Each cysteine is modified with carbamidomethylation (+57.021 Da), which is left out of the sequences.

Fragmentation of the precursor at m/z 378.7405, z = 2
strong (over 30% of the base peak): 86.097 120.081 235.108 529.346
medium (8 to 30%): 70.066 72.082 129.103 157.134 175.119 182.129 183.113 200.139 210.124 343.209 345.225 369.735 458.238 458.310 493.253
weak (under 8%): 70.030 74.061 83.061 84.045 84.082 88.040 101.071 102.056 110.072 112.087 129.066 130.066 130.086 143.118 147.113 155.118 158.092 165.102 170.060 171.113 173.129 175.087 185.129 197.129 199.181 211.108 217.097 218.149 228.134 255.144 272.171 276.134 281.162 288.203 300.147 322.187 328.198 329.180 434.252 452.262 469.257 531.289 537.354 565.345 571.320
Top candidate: QVALGLR 99%
Monoisotopic mass: 755.4654 Da | Mass error: +1.4 ppm | Matched intensity: 50% | Protein match: histidine kinase (asgA, Q1D8Y4) | Protein positions: 220-226
Explained peaks: y1 = 175.119 | y2 = 288.203 | y3 = 345.225 | y4 = 458.310 | y5 = 529.346 | b2 = 228.134 | y1-NH3 = 158.092 | y3-NH3 = 328.198 | b2-H2O = 210.124 | b2-NH3 = 211.108 | b3-H2O = 281.162 | a1 = 101.071 | a2 = 200.139 | precursor-H2O++ = 369.735 | VA-CO internal = 143.118 | AL-CO internal = 157.134 | VA internal = 171.113 | AL internal = 185.129 | immonium V = 72.082 | immonium Q-NH3 = 84.045 | immonium L/I = 86.097 | immonium R-NH3 = 112.087

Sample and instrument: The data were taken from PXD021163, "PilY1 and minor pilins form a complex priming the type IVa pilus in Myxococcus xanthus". Sample source (organism): Myxococcus xanthus DK 1622. Recorded for this sample: strain: DK1622 derivative. Digested with trypsin. These spectra were measured on Q Exactive.